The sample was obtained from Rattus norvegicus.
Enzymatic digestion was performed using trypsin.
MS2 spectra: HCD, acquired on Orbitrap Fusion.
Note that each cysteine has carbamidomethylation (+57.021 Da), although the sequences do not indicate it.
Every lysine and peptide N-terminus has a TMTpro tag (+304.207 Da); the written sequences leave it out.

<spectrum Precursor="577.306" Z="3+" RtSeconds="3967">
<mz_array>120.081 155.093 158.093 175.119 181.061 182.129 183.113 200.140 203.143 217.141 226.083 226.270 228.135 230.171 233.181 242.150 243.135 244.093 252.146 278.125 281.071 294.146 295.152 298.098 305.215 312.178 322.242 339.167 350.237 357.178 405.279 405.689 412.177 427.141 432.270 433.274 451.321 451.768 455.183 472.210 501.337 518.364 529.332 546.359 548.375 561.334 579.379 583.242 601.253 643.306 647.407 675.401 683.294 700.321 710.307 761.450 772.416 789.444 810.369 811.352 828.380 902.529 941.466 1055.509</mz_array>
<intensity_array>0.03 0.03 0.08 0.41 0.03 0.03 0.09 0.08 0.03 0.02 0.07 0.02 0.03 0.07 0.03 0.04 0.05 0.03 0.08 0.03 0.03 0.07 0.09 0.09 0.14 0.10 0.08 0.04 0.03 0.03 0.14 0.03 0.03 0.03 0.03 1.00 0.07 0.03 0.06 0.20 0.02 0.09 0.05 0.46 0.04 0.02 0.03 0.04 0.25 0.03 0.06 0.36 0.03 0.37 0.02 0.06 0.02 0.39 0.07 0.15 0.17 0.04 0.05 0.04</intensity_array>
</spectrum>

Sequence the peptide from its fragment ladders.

Taking the precursor at m/z 577.306 with its charge of 3+, we get a neutral mass of 1728.896 Da.

In the y series, reading runs from the C-terminus and begins at water plus a proton (19.018):
y1 175.119: +156.101 = R
y2 312.178: +137.059 = H
y3 472.210: +160.032 = C(+57.02)
y4 601.253: +129.043 = E
y5 700.321: +99.068 = V
y6 828.380: +128.059 = Q
y7 941.466: +113.086 = L/I
y8 1055.509: +114.043 = N
Whole peptide (MH+) minus the last y ion: 674.39 = an unread stretch

In the b series, reading runs from the N-terminus and begins at a proton (1.007):
b1 433.274: +432.267 = Q with the terminal +304.21
b2 546.359: +113.085 = L/I
b3 675.401: +129.042 = E
b4 789.444: +114.043 = N
b5 902.529: +113.085 = L/I

Result: QLENLQVECHR, 1728.890 Da (calculated). These steps cannot tell L from I.

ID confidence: high
Interpreted peaks: 158.093 y1-NH3; 175.119 y1; 200.140 internal NL-CO; 226.083 internal EN-H2O; 228.135 internal NL; 242.150 internal LQ; 243.135 internal LE; 244.093 internal EN; 295.152 y2-NH3; 298.098 internal CH; 305.215 intact tag; 312.178 y2; 339.167 internal LEN-H2O; 357.178 internal LEN; 405.279 a1; 405.689 y6-H2O(2+); 427.141 internal ECH; 433.274 b1; 455.183 y3-NH3; 472.210 y3; 518.364 a2; 529.332 b2-NH3; 546.359 b2; 583.242 y4-H2O; 601.253 y4; 647.407 a3; 675.401 b3; 683.294 y5-NH3; 700.321 y5; 761.450 a4; 772.416 b4-NH3; 789.444 b4; 810.369 y6-H2O; 811.352 y6-NH3; 828.380 y6; 902.529 b5; 941.466 y7; 1055.509 y8